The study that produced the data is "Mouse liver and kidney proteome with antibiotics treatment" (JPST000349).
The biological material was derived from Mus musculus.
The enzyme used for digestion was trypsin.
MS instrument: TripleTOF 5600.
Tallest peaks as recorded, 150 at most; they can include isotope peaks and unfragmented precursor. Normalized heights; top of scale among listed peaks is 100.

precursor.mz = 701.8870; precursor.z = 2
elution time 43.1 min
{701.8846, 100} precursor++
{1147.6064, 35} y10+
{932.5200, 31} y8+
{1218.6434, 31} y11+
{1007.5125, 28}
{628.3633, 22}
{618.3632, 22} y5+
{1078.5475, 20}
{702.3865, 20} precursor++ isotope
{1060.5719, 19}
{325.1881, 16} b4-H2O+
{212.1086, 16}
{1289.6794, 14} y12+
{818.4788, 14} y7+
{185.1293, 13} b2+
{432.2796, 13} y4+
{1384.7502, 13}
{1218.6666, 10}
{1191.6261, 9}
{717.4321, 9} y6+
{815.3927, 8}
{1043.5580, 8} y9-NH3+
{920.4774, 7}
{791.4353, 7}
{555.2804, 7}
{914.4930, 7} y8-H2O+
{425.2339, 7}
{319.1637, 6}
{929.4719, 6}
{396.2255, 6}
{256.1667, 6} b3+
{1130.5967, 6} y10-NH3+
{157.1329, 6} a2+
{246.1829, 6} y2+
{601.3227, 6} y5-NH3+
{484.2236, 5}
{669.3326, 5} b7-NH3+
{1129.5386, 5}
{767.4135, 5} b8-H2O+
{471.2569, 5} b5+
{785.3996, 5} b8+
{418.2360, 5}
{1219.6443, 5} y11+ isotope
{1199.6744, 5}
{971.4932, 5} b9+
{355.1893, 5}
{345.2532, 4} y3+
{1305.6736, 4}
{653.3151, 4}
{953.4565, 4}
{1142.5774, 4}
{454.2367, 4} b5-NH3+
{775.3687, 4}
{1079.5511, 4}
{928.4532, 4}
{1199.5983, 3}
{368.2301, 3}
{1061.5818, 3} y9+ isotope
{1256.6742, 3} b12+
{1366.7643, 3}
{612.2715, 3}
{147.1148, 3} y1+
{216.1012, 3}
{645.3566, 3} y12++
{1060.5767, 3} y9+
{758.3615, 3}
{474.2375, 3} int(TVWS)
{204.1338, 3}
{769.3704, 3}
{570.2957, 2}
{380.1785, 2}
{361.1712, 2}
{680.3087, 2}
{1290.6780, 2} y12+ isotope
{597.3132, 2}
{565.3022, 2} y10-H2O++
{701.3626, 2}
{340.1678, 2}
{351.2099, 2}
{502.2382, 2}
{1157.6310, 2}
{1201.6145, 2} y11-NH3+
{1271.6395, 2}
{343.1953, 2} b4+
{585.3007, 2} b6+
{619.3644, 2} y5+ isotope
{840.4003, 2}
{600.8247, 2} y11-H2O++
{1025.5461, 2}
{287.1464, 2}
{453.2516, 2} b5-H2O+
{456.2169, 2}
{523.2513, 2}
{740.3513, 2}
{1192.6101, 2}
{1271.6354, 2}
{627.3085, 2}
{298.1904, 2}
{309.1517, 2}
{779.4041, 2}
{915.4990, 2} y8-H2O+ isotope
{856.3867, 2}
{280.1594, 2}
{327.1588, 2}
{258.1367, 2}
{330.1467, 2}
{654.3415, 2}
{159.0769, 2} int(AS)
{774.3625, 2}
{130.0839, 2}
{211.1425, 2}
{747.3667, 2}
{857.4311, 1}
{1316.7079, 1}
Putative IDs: {"IAASQNTVWSVVK": "almost certain"}
Modifications: none
Chemical formula: C63H103N17O19
Monoisotopic mass: 1401.7616 Da
Mass error: -1.5 ppm
Explained intensity: 57%
Bond coverage: 12 of 12
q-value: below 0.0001
Protein's organism: Mus musculus
Neutral mass: 1401.759 Da
Residues whose order the peaks leave open: none